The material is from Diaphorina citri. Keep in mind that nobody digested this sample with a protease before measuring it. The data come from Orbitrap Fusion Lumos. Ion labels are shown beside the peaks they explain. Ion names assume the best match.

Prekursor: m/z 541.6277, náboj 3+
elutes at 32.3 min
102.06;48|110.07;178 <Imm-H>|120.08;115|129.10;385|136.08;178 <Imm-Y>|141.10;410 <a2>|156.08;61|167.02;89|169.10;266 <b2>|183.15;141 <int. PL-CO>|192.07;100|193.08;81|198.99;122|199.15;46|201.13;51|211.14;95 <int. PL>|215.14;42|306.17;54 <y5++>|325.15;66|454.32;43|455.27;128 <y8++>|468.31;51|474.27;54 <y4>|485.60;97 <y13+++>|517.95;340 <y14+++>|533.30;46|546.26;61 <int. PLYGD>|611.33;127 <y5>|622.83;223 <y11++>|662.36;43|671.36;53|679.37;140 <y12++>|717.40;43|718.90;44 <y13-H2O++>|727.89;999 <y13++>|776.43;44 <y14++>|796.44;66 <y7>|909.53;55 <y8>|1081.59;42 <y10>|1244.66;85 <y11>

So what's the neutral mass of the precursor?
Result 1621.861 Da; calc: (m/z − 1.00728) × 3.

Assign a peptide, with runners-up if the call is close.
APPLYGDLGKHARDL
Reliability: 99%